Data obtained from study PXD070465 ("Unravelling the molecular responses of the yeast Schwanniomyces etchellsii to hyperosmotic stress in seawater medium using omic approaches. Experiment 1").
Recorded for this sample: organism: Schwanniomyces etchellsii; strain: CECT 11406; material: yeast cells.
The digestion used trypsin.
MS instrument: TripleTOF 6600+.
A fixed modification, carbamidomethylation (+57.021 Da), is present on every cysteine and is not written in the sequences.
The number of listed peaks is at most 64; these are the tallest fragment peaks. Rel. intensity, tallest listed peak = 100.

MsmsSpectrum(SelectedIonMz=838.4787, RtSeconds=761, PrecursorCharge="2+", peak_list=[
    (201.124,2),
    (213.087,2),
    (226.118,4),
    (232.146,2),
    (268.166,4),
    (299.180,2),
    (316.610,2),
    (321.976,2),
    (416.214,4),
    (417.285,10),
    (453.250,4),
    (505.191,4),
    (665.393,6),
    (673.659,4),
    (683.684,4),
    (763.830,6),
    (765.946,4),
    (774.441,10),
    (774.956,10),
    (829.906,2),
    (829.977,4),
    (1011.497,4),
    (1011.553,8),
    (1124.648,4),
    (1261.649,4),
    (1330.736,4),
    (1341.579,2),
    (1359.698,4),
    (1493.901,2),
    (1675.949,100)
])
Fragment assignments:
m/z 417.29: y4
m/z 1011.55: y10
m/z 1124.65: y11 +L
m/z 774.44: y15^2+
m/z 226.12: b3 +GAP
m/z 453.25: b5 +QV
m/z 665.39: b7 +VL
m/z 1330.74: b14
m/z 765.95: y15-17^2+
m/z 829.98: parent-17^2+
m/z 1675.95: parent
Best hit: GAPQVVLHGSALEAAKK - very likely
Theoretical neutral mass: 1674.9417 Da; Mass error: +0.7 ppm; Cleavages seen: 7 of 16; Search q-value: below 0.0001; Order taken from the database: G1-A2, Q4-V5, H8-E13, A15-K17